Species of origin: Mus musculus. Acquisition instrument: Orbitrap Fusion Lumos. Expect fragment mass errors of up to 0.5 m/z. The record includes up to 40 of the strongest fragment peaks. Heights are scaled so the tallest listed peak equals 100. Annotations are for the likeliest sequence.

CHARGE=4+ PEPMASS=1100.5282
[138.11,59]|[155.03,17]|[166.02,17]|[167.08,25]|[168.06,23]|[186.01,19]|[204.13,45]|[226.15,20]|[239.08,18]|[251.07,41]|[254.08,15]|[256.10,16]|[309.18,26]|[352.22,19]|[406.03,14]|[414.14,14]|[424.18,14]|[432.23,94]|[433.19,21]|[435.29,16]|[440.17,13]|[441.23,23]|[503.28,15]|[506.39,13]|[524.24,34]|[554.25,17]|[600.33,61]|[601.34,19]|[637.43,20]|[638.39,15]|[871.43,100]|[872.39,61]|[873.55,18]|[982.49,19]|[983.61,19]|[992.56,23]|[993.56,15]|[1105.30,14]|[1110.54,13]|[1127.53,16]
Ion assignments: -
Assignment: unidentified